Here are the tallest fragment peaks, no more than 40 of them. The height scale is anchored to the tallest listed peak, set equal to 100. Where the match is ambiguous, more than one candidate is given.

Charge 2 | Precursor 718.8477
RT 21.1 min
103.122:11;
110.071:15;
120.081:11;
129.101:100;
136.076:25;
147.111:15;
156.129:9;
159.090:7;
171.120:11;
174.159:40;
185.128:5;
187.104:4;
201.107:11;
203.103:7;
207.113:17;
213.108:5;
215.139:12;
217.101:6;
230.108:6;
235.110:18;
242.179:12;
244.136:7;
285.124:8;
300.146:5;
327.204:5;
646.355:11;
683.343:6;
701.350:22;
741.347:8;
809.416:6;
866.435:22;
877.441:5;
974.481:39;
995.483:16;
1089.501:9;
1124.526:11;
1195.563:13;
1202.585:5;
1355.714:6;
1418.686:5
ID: YALDPDQATLDSK (confidence 0.85); or none of these (confidence 0.15)
Theoretical neutral mass: 1435.6831 Da | Precursor error: -1.6 ppm | Bonds covered: 5 of 12 | Observed mass: 1435.681 Da | Cleavage: one end was not made by the enzyme | Order taken from the database: Y1-A2, D6-S12
Labelled peaks: 129.101 [y1-H2O] | 136.076 [imm. Y] | 147.111 [y1] | 207.113 [a2] | 217.101 [b2-H2O] | 235.110 [b2] | 877.441 [y8] | 974.481 [y9] | 1089.501 [y10] | 1202.585 [y11]

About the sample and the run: Proteins were proteolysed with trypsin.